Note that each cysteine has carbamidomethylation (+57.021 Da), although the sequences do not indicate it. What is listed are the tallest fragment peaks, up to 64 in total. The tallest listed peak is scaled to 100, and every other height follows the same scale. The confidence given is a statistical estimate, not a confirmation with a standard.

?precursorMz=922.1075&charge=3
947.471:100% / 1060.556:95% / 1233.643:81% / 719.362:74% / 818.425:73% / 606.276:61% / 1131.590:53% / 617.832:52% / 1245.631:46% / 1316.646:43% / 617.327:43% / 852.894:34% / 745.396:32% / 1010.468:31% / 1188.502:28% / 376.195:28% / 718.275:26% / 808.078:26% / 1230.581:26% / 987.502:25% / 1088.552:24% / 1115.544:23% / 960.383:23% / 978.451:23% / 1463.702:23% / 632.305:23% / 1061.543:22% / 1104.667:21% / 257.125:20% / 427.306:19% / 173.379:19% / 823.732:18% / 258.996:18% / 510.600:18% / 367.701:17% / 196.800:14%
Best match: AANFLDLGGGAGADAM[+15.9949]ANALEVINTDEK
Posterior probability: 0.99
Competing matches: n/a
Modifications: oxidation on M16
Theoretical neutral mass: 2763.3021 Da
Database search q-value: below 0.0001
Taxon: Ferrimicrobium acidiphilum
Measured neutral mass: 2763.301 Da
Order not fixed by the main ion series: A1-N3, F4-D6, G8-A11, G12-A13, M16-A17, N24-K28
Fragment ions: {"b_3": 257.125, "y_5": 606.276, "b_6": 632.305, "y_6": 719.362, "b_7": 745.396, "y_7": 818.425, "y_8": 947.471, "b_11": 987.502, "y_21++": 1010.468, "y_9": 1060.556, "b_13": 1115.544, "y_10": 1131.590, "b_14": 1230.581, "y_11": 1245.631, "y_13": 1463.702}

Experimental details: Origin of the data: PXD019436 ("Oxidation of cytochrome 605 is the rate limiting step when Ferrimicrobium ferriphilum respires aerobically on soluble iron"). The specimen is from Ferrimicrobium acidiphilum DSM 19497. Conditions of this sample: strain: DSM 19497; material: cells. The proteins were cleaved with trypsin. Which instrument and fragmentation? Orbitrap Fusion and HCD.